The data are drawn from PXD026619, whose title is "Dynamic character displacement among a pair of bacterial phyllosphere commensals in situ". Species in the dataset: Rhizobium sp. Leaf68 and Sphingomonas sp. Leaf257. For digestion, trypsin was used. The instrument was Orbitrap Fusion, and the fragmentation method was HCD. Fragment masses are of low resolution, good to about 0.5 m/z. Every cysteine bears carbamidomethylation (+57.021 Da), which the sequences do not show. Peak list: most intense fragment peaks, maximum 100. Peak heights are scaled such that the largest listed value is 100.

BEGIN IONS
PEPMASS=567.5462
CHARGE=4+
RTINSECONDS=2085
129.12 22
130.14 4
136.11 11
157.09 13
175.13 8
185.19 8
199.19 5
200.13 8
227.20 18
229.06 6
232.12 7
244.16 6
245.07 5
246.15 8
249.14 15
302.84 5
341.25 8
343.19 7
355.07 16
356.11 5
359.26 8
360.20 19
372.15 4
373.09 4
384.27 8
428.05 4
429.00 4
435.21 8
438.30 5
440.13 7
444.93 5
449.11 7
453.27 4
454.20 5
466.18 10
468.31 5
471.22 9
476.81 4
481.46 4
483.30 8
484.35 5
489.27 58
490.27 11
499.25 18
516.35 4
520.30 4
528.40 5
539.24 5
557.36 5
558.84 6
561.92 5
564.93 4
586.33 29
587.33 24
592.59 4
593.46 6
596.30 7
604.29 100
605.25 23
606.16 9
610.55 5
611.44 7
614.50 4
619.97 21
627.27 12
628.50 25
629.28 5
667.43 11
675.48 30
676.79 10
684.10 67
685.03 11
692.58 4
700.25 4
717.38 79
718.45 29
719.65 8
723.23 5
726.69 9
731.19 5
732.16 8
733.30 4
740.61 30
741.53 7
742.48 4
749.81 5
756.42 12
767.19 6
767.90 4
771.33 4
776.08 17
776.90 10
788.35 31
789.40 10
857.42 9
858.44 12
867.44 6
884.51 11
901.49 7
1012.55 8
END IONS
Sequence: AKALDQEQKPEQIAIDEQGR (prob. 99%)
Modifications: none; Calculated mass: 2266.1553 Da; Share of listed intensity explained: 58%; Bond coverage: 16 of 19; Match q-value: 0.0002; Observed mass: 2266.156 Da; Order taken from the database: A1-K2, E7-Q8, P10-E11
What each peak is: 175.13: y1; 232.12: y2; 360.20: y3; 489.27: y4; 604.29: y5; 717.38: y6; 359.26: y6++; 788.35: y7; 901.49: y8; 628.50: y11++; 200.13: b2; 136.11: b3++; 384.27: b4; 499.25: b5; 627.27: b6; 884.51: b8; 1012.55: b9; 619.97: b11++; 684.10: b12++; 740.61: b13++; 776.08: b14++; 157.09: y1-H2O; 343.19: y3-NH3; 586.33: y5-H2O; 771.33: y7-NH3; 867.44: b8-NH3; 756.42: b7 or y13++; 490.27: y4 isotope; 605.25: y5 isotope; 718.45: y6 isotope; 789.40: y7 isotope